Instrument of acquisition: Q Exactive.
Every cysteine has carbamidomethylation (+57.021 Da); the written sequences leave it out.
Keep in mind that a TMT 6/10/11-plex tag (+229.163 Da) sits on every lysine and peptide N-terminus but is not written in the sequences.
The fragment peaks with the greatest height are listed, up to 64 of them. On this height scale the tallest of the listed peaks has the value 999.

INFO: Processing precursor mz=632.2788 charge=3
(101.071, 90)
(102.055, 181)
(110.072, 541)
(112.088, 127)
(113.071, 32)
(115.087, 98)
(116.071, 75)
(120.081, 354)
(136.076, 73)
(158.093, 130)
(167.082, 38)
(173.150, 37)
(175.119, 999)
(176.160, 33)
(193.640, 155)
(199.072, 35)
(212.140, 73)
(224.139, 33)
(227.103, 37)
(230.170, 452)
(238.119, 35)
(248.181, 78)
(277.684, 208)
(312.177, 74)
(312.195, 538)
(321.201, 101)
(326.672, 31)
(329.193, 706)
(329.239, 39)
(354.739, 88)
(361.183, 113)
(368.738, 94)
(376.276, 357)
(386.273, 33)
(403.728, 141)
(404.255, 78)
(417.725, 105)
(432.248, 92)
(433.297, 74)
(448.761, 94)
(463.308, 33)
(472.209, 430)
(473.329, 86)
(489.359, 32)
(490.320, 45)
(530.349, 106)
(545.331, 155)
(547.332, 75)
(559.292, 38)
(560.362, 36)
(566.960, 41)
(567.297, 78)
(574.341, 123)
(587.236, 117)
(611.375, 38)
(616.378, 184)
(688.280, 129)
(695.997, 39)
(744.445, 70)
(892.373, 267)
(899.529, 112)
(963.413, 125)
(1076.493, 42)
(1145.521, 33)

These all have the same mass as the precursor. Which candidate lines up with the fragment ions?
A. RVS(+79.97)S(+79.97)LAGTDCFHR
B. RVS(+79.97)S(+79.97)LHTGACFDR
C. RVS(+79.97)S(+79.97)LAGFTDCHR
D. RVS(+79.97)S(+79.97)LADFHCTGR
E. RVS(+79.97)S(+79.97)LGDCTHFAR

C - RVS(+79.97)S(+79.97)LAGFTDCHR.

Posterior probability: 99%
Labelled peaks:
175.119 → y_1
110.072 → H immonium
230.170 → whole tag
472.209 → y_3
120.081 → F immonium
892.373 → y_7
277.684 → b_3-H3PO4 2+
193.640 → b_1 2+
158.093 → y_1-NH3
688.280 → y_5
112.088 → R-NH3 immonium
963.413 → y_8
587.236 → y_4
361.183 → b_4-H3PO4 2+
417.725 → b_5-H3PO4 2+
312.177 → y_2
1076.493 → y_9
1145.521 → y_10-H3PO4
386.273 → b_1
326.672 → b_3 2+